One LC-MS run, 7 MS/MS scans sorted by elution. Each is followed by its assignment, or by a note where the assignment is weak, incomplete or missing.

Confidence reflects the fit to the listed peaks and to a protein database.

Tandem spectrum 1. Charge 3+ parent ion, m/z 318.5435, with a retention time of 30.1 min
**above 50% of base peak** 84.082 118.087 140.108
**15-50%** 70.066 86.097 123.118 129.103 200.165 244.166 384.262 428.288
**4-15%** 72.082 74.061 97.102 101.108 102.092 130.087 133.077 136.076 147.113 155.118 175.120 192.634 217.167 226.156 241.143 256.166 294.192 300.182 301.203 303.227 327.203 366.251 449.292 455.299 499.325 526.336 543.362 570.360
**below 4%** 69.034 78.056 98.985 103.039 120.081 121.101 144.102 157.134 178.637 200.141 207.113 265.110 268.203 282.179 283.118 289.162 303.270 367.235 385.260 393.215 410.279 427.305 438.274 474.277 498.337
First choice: KAK(prop)AAK(prop)PK 45%; alternatively K(prop)AKAAK(prop)PK 40%
Ion assignments for the leading candidate: 70.066 Imm-P; 74.061 y1++; 84.082 Imm-K-NH3; 101.108 a1; 129.103 y1-H2O; 130.087 y1-NH3; 147.113 y1; 192.634 b3++; 200.141 b2; 226.156 y2-H2O; 244.166 y2; 327.203 internal AK(prop)A; 366.251 b3-H2O; 367.235 b3-NH3; 384.262 b3; 410.279 y3-H2O; 427.305 a4; 428.288 y3; 438.274 b4-NH3; 455.299 b4; 499.325 y4; 526.336 b5; 570.360 y5

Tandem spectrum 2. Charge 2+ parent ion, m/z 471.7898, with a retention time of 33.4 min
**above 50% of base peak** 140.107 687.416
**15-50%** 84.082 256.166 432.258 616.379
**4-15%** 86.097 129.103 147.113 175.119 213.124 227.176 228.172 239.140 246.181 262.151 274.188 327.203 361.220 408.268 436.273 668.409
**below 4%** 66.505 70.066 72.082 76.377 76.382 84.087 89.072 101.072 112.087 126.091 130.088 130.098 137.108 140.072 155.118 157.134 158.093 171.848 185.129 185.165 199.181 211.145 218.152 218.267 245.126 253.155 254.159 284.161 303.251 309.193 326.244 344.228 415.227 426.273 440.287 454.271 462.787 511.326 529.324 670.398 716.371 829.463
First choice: AK(prop)AK(prop)AVSR 90%
Mods: propionylation on K2 and propionylation on K4
Molecular formula: C41H75N13O12
Precursor error: -0.8 ppm
Ion assignments: 72.082 Imm-V; 112.087 Imm-R-NH3; 158.093 y1-NH3; 175.119 y1; 228.172 a2; 239.140 b2-NH3; 245.126 y2-NH3; 256.166 b2; 262.151 y2; 309.193 b3-H2O; 327.203 b3; 361.220 y3; 415.227 y4-NH3; 426.273 internal AK(prop)AV; 432.258 y4; 436.273 y7++; 440.287 internal K(prop)AK(prop); 462.787 precursor-H2O++; 511.326 b4; 616.379 y5; 687.416 y6

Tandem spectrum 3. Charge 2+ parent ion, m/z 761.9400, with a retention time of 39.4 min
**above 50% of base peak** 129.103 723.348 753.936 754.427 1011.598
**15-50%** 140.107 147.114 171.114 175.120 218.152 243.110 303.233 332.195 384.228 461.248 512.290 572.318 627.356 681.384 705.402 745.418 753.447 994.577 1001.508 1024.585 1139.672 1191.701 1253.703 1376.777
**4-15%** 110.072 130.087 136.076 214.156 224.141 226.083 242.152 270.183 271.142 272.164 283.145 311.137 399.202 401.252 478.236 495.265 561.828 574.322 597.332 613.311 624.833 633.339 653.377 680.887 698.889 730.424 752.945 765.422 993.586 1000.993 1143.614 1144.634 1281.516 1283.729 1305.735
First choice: IGVNQPK(prop)RIENAK 85%
Mods: propionylation on K7
Molecular formula: C66H115N21O20
Precursor error: +1.8 ppm
Ion assignments: 129.103 y1-H2O; 130.087 y1-NH3; 147.114 y1; 171.114 b2; 218.152 y2; 270.183 b3; 271.142 internal GVN; 332.195 y3; 384.228 b4; 399.202 internal GVNQ; 495.265 b5-NH3; 512.290 b5; 561.828 y9-NH3++; 574.322 y5; 627.356 y10++; 653.377 b11++; 705.402 y12++; 730.424 y6; 752.945 precursor-H2O++; 993.586 y8-H2O; 994.577 y8-NH3; 1011.598 y8; 1139.672 y9; 1191.701 b10; 1253.703 y10; 1305.735 b11; 1376.777 b12

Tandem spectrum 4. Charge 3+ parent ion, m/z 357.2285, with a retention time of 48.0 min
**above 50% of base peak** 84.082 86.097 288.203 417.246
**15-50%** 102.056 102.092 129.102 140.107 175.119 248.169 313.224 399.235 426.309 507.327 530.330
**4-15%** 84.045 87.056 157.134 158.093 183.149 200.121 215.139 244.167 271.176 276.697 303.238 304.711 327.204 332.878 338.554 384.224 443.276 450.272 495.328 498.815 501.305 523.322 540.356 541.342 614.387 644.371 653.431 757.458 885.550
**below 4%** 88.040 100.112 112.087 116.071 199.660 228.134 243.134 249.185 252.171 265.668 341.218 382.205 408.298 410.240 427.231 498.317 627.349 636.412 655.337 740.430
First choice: K(prop)KINLELR 60%; alternatively KK(prop)INLELR 25%
Ion assignments for the leading candidate: 84.045 Imm-E-H2O; 84.082 Imm-K-NH3; 86.097 Imm-L/I; 87.056 Imm-N; 102.056 Imm-E; 112.087 Imm-R-NH3; 157.134 a1; 158.093 y1-NH3; 175.119 y1; 200.121 y3-H2O++; 215.139 internal LE-CO; 228.134 internal IN; 243.134 internal LE; 265.668 y4++; 271.176 y2-NH3; 288.203 y2; 313.224 b2; 341.218 internal INL; 399.235 y3-H2O; 408.298 b3-H2O; 417.246 y3; 426.309 b3; 443.276 y7++; 523.322 b4-NH3; 530.330 y4; 540.356 b4; 627.349 y5-NH3; 636.412 b5-NH3; 644.371 y5; 653.431 b5; 740.430 y6-NH3; 757.458 y6; 885.550 y7

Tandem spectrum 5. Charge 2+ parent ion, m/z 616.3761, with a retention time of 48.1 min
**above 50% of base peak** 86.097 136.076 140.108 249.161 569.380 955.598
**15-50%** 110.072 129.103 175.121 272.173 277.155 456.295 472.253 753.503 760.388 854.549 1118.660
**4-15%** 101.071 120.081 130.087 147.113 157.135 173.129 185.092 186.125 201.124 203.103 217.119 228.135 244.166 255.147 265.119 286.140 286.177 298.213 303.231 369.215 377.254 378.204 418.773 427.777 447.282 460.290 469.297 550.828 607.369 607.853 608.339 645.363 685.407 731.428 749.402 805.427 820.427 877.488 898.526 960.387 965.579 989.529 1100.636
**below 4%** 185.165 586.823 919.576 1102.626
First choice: IYTTK(prop)IK(prop)PR 90%
Mods: propionylation on K5 and propionylation on K7
Molecular formula: C58H98N14O15
Precursor error: +3.3 ppm
Ion assignments: 86.097 Imm-L/I; 136.076 Imm-Y; 175.121 y1; 185.092 internal TT-H2O; 203.103 internal TT; 249.161 a2; 255.147 y2-NH3; 265.119 internal YT; 272.173 y2; 277.155 b2; 286.177 internal TK(prop); 298.213 internal K(prop)I; 377.254 y5++; 378.204 b3; 418.773 y6-H2O++; 427.777 y6++; 456.295 y3; 469.297 y7-H2O++; 550.828 y8-H2O++; 569.380 y4; 607.369 precursor-H2O++; 645.363 b5-H2O; 753.503 y5; 854.549 y6; 955.598 y7; 1118.660 y8

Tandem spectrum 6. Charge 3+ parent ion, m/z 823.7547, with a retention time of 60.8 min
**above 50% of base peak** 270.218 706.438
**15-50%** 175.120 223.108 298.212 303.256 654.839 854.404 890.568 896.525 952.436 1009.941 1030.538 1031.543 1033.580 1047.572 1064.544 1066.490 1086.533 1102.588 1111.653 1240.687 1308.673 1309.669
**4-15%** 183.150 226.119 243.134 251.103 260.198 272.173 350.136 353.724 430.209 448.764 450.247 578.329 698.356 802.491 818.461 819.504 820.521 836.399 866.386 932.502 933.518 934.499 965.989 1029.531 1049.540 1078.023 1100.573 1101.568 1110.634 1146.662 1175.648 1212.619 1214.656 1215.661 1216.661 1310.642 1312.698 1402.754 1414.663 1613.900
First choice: K(prop)INESTQNWHQLENIGNFIK 40%
Ion assignments: 260.198 y2; 270.218 a2; 298.212 b2; 578.329 y5; 934.499 y8; 965.989 b16-H2O++; 1030.538 y9-NH3; 1031.543 y9-NH3 isotope; 1047.572 y9; 1078.023 y18-NH3++; 1086.533 y18++; 1175.648 y10; 1312.698 y11

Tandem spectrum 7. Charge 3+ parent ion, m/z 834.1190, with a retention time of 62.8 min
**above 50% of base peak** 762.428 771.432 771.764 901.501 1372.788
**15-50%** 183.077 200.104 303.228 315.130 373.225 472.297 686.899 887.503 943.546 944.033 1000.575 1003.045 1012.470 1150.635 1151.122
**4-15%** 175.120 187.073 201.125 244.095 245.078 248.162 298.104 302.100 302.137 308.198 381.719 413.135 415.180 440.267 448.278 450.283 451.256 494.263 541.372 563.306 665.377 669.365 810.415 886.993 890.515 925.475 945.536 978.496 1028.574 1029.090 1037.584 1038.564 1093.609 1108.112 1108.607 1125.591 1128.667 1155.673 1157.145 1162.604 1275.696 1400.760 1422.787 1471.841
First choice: AQDEGLLSDVVPFKVPGK(prop)DTVTK as its M+1 isotope 90%
Mods: propionylation on K18
Molecular formula: C112H183N27O37
Ion assignments: 183.077 b2-NH3; 200.104 b2; 248.162 y2; 298.104 b3-NH3; 302.100 internal DEG; 302.137 internal SDV; 315.130 b3; 373.225 internal PFK; 448.278 y4; 451.256 y8++; 472.297 internal VPFK; 563.306 y5; 686.899 y12++; 886.993 y16++; 887.503 y16++ isotope; 901.501 y8; 943.546 y17++; 1000.575 y9; 1128.667 y10; 1150.635 y21++; 1372.788 y12; 1471.841 y13

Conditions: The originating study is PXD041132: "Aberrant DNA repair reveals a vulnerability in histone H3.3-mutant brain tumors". Sample: Homo sapiens. Sample conditions: strain: U2OS; material: cells (histone gel bands from total extract). Enzyme: trypsin. Fragmentation was carried out by HCD, with Q Exactive HF as the instrument.